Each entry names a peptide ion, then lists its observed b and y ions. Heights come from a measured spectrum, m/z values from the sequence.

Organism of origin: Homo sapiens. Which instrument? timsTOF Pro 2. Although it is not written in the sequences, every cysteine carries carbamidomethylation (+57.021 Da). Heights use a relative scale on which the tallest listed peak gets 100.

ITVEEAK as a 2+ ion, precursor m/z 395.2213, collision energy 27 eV
215.139 18 b2
218.150 44 y2
347.193 44 y3
476.235 44 y4
575.304 66 y5
676.351 100 y6

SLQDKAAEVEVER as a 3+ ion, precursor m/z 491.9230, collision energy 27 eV
304.162 33 y2
403.230 35 y3
515.780 100 y9(2+)
532.273 33 y4
536.269 33 b10(2+)
573.293 76 y10(2+)
585.804 45 b11(2+)
631.341 36 y5
637.323 33 y11(2+)
643.341 58 b6
714.378 39 b7
760.384 35 y6
831.421 26 y7
843.421 33 b8
902.458 32 y8
942.489 32 b9
1030.553 17 y9
1071.532 5 b10
1145.580 20 y10

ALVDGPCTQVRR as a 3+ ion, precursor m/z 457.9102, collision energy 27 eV
330.201 25 y5(2+)
410.216 17 y6(2+)
458.743 28 y7(2+)
487.253 100 y8(2+)
544.767 46 y9(2+)
553.298 21 b6
558.347 15 y4
594.301 66 y10(2+)
599.306 6 b11(2+)
650.843 25 y11(2+)
659.395 6 y5
819.425 15 y6
916.478 17 y7
973.500 10 y8
1088.527 13 y9

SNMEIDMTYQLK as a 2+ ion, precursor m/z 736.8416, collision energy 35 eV
260.197 100 y2
333.123 69 b3
462.165 79 b4
551.319 90 y4
652.366 93 y5
783.407 32 y6
821.317 96 b7
898.434 63 y7
1011.518 90 y8
1140.561 54 y9

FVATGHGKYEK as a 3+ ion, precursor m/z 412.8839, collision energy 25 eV
276.155 34 y2
409.711 63 y7(2+)
439.219 31 y3
460.235 40 y8(2+)
495.754 100 y9(2+)
567.314 31 y4
624.335 32 y5
761.394 25 y6
818.416 17 y7
919.463 28 y8
990.500 48 y9

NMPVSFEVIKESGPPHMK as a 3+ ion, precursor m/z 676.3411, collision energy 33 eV
562.300 46 y10(2+)
666.339 62 y6
676.356 100 y12(2+)
749.890 78 y13(2+)
753.371 41 y7
793.406 94 y14(2+)
842.940 69 y15(2+)
882.414 23 y8
891.466 44 y16(2+)
1010.509 31 y9
1123.593 62 y10

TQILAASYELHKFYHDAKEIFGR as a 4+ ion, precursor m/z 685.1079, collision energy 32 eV
230.114 96 b2
343.198 90 b3
379.209 81 y3
410.737 56 y7(2+)
456.282 50 b4
468.251 51 y8(2+)
492.293 23 y4
598.356 54 b6
618.312 81 y10(2+)
621.336 77 y5
691.846 88 y11(2+)
749.430 33 y6
755.894 89 y12(2+)
820.468 35 y7
824.423 100 y13(2+)
880.965 24 y14(2+)
935.495 24 y8
945.487 73 y15(2+)
1027.018 93 y16(2+)
1070.534 79 y17(2+)
1106.053 79 y18(2+)
1141.571 84 y19(2+)
1198.113 54 y20(2+)

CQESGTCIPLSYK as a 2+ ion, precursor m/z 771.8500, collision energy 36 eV
289.096 39 b2
310.176 10 y2
397.208 47 y3
418.139 39 b3
505.171 73 b4
510.292 21 y4
607.345 100 y5
663.240 33 b6
720.429 68 y6
823.271 34 b7
880.460 10 y7
936.355 55 b8
981.507 9 y8
1033.408 14 b9
1038.529 32 y9
1125.561 35 y10
1146.492 4 b10
1254.604 17 y11

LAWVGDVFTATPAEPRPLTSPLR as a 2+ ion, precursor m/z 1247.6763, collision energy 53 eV
371.208 100 b3
385.256 81 y3
527.298 32 b5
642.325 50 b6
741.393 34 b7
783.472 15 y7
888.461 35 b8
1036.626 66 y9
1161.594 87 b11
1165.669 71 y10
1458.726 48 b14

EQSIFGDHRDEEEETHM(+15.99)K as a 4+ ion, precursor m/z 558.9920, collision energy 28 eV
294.148 36 y2
532.255 61 y4
593.268 100 b10(2+)
660.280 59 y10(2+)
661.297 27 y5
728.810 12 y11(2+)
786.323 54 y12(2+)
786.832 41 b13(2+)
790.340 18 y6
814.834 28 y13(2+)
888.368 57 y14(2+)
1163.452 21 y9

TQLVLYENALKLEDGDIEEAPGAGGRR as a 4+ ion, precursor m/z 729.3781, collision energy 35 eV
230.114 55 b2
335.691 55 y7(2+)
343.198 100 b3
371.209 46 y8(2+)
435.731 31 y9(2+)
442.266 37 b4
555.350 51 b5
556.794 36 y11(2+)
642.818 66 y13(2+)
670.374 31 y7
700.332 24 y14(2+)
718.413 15 b6
741.411 23 y8
758.424 11 b13(2+)
764.853 22 y15(2+)
821.395 34 y16(2+)
847.456 5 b7
885.442 27 y17(2+)
941.984 30 y18(2+)
961.499 30 b8
977.503 63 y19(2+)
1034.525 30 y20(2+)
1099.046 33 y21(2+)
1112.581 21 y11
1180.578 34 y22(2+)
1227.608 18 y12
1237.120 25 y23(2+)
1284.629 8 y13
1399.656 28 y14

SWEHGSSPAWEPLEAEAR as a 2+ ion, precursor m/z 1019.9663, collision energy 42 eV
446.236 60 y4
597.242 33 b5
688.362 24 y6
771.306 67 b7
785.415 100 y7
914.458 11 y8
1171.574 64 y10
1254.517 49 b11
1268.627 58 y11